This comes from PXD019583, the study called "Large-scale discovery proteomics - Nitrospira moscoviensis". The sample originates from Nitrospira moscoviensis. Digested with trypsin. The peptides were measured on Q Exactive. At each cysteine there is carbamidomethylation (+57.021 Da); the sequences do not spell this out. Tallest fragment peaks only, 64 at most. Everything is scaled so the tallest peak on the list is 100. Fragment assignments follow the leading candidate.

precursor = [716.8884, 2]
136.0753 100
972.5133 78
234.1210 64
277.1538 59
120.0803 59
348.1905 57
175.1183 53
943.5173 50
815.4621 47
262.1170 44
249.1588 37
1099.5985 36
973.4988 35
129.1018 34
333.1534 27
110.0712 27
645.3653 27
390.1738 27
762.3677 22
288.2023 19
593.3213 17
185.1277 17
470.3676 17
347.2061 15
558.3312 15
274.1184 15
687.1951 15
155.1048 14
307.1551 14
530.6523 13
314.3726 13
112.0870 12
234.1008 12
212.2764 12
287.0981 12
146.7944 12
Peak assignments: y1 +R at 175.12, y7 at 762.37, y9 +PL at 972.51, b2 +YI at 277.15, b3 +A at 348.19, b5 +LP at 558.33, a2 at 249.16, imm. R-NH3 at 112.09, imm. Y at 136.08
Ranking:
#1 YIALPLGTTQAER (prob. 99%)
Precursor error: -6.9 ppm
Bonds covered: 6 of 12
Protein: Uncharacterized protein (NITMOv2_1725, A0A0K2GB22)
Protein positions: 444-456
Protein's organism: Nitrospira moscoviensis
Neutral mass: 1431.762 Da
Stretches of unproven order: Y1-I2, G7-E12